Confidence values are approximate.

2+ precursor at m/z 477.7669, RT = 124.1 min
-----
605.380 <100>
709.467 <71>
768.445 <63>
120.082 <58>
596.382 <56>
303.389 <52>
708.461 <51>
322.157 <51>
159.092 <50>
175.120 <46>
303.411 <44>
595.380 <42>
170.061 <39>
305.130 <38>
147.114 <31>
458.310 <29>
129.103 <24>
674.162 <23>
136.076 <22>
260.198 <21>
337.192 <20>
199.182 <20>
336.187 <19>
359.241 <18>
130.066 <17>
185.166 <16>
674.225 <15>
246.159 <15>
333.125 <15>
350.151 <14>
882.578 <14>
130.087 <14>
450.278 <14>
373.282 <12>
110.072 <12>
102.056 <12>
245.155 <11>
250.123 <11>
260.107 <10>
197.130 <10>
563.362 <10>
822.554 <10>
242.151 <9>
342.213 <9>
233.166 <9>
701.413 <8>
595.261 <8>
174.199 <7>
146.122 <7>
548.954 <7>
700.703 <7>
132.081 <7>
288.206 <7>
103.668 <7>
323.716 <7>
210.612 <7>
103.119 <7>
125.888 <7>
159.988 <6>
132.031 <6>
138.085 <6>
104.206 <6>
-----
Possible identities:
  WYFVLAR [99%]
Modified residues: none
Elemental formula: C49H67N11O9
Calculated monoisotopic mass: 953.5123 Da
Precursor mass error: +7.2 ppm
Explained intensity: 35%
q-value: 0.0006
Protein: Medium-chain specific acyl-CoA dehydrogenase, mitochondrial (Mcad, Q9VSA3)
Taxon: Drosophila melanogaster
Precursor neutral mass: 953.519 Da
Specificity: one end was not made by the enzyme
Stretches of unproven order: none
Peak annotations: y1 at 175.120; y2 at 246.159; y3 at 359.241; y4 at 458.310; y5 at 605.380; y6 at 768.445; b2 at 350.151; y3-17 at 342.213; a2 at 322.157; F immonium at 120.082; Y immonium at 136.076; W immonium at 159.092

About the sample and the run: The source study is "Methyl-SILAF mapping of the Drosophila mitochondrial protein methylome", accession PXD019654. The sample was prepared from Drosophila melanogaster. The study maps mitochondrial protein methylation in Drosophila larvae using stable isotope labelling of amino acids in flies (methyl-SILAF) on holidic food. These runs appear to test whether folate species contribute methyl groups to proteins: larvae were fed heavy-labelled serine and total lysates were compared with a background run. The enzyme used for digestion was trypsin. The peptide ions were fragmented by HCD.